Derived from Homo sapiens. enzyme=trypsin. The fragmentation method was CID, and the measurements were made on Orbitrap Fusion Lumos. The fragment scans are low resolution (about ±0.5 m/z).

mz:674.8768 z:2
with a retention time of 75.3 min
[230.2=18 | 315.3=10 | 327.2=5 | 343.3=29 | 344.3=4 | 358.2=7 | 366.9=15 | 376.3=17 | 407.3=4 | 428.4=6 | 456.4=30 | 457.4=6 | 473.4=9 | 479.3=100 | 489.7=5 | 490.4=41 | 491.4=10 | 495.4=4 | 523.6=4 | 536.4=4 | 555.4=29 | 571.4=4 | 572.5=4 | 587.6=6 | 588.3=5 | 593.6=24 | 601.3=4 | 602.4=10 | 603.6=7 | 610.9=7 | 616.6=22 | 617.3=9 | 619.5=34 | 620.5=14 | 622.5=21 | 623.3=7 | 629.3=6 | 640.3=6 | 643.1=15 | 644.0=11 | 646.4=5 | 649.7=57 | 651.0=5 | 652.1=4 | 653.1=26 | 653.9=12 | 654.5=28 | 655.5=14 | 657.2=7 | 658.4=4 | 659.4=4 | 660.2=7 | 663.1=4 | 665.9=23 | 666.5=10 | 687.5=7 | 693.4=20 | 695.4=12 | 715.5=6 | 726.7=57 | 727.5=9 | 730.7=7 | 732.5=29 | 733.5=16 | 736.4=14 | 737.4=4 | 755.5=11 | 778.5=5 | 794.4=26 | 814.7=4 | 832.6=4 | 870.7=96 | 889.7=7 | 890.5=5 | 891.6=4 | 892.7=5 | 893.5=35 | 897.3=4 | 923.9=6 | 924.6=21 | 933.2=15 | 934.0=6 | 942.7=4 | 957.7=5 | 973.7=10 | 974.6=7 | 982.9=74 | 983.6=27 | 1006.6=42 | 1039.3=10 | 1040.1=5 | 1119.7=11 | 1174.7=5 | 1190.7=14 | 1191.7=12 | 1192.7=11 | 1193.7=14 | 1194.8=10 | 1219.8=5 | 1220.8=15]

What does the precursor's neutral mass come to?
1347.739 Da. Working: subtract the proton mass 1.00728 from the m/z, then multiply by 2.

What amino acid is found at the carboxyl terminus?
Arginine, written R.

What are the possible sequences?
  [+229.1629]-LIVVTDSC[+57.0215]GR (prob. 99%)

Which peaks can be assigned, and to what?
479.3 [y4] | 695.4 [y6] | 794.4 [y7] | 893.5 [y8] | 1006.6 [y9] | 343.3 [b1] | 456.4 [b2] | 555.4 [b3] | 654.5 [b4] | 755.5 [b5] | 870.7 [b6] | 957.7 [b7] | 1174.7 [b9] | 315.3 [a1] | 428.4 [a2] | 665.9 [p-H2O^2] | 457.4 [b2 isotope] | 655.5 [b4 isotope]

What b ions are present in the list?
b1, b2, b3, b4, b5, b6, b7 and b9.

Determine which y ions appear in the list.
y4, y6, y7, y8 and y9.